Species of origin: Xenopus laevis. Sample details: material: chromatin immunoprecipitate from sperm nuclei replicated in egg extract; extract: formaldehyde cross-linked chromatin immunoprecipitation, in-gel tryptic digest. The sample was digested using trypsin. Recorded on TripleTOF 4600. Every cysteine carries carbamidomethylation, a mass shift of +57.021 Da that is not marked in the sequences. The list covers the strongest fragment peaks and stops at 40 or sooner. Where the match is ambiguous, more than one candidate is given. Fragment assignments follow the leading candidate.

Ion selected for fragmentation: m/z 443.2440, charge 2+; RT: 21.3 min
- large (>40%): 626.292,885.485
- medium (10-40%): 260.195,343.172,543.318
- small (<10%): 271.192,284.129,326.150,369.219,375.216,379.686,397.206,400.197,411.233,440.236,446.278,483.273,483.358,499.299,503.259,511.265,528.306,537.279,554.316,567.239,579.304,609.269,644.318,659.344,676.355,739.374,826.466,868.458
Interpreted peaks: 885.485 (precursor), 626.292 (b6), 343.172 (b3), 260.195 (y2), 543.318 (y5), 609.269 (b6-NH3), 739.374 (b7), 326.150 (b3-NH3), 511.265 (b5)
Best hit: RADPADLK 0.95
Modifications: none
Chemical formula: C37H64N12O13
Mass error: +2.1 ppm
Bonds covered: 4 of 7
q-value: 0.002
Observed mass: 884.473 Da